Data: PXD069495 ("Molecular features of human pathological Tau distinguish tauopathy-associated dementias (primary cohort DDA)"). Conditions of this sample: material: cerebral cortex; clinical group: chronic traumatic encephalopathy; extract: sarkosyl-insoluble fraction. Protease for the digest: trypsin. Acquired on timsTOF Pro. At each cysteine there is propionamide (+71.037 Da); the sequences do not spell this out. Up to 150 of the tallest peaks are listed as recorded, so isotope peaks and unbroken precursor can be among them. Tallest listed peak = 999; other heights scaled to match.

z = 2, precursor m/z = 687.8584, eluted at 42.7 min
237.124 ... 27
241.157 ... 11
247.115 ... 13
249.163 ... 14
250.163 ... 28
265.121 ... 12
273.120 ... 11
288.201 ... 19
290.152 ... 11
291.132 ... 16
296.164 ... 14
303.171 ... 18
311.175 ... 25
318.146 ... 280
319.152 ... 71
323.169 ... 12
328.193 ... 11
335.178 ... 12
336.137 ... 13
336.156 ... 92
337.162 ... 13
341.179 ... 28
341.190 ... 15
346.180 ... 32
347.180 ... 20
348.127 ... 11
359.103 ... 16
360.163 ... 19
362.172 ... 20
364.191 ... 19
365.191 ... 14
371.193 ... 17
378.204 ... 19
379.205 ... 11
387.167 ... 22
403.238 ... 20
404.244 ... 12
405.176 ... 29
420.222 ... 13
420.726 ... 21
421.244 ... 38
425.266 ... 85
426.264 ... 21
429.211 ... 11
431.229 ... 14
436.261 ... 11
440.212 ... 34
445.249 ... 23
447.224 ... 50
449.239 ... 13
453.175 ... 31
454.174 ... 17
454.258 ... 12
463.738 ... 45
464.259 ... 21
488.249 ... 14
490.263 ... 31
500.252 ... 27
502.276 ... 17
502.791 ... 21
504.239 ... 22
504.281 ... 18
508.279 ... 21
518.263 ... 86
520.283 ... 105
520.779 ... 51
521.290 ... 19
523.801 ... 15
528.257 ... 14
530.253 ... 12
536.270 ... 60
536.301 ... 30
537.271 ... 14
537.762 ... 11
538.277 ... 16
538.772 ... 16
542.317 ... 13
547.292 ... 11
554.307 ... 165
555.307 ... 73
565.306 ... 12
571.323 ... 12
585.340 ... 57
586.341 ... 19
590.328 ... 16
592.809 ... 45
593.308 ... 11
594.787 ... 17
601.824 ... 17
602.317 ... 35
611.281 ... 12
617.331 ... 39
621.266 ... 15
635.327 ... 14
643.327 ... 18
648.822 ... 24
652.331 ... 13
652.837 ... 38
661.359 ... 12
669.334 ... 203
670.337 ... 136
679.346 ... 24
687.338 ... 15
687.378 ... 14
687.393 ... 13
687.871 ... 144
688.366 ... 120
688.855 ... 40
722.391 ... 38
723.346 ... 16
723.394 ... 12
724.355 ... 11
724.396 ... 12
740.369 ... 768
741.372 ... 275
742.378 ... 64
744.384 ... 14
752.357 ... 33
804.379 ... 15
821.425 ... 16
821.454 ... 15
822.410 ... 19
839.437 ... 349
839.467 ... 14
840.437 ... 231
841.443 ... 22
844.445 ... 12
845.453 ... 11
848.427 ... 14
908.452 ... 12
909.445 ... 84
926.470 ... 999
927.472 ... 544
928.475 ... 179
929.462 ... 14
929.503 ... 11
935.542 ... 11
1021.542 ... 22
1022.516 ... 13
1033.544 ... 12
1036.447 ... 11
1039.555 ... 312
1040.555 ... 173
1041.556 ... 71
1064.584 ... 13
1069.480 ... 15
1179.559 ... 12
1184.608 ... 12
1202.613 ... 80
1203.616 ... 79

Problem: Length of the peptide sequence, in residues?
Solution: 12 residues in total.

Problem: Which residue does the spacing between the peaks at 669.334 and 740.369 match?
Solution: Observed difference: 71.035. Matching residue: alanine (A). Residue mass: 71.037.

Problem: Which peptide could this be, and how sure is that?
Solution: ATYLSVADEHLR - 0.99

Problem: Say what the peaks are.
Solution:
288.201 y2
318.146 b3-H2O
319.152 b3-H2O M+1
336.156 b3
337.162 b3 M+1
362.172 y6-NH3++
378.204 internal TYL
420.222 y7++
421.244 a4
425.266 y3
431.229 b4-H2O
449.239 b4
453.175 internal ADEH
463.738 y8++
508.279 a5
518.263 b5-H2O
520.283 y9++
520.779 y9++ M+1
536.270 b5
536.301 y4-H2O
537.271 b5 M+1
554.307 y4
555.307 y4 M+1
592.809 y10-H2O++
593.308 y10-H2O++ M+1
601.824 y10++
617.331 b6-H2O
643.327 y11-H2O++
652.331 y11++
669.334 y5
670.337 y5 M+1
679.346 precursor-NH3++
723.346 y6-NH3
724.355 y6-NH3 M+1
740.369 y6
741.372 y6 M+1
742.378 y6 M+2
821.425 y7-H2O
822.410 y7-NH3
839.437 y7
840.437 y7 M+1
841.443 y7 M+2
908.452 y8-H2O
909.445 y8-NH3
926.470 y8
927.472 y8 M+1
928.475 y8 M+2
1021.542 y9-H2O
1022.516 y9-NH3
1039.555 y9
1040.555 y9 M+1
1041.556 y9 M+2
1069.480 b10-H2O
1184.608 y10-H2O
1202.613 y10
1203.616 y10 M+1

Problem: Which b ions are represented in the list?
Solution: b3, b4 and b5.

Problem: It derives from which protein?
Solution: Protein tweety homolog 2 (TTYH2, Q9BSA4), residues 515 to 526.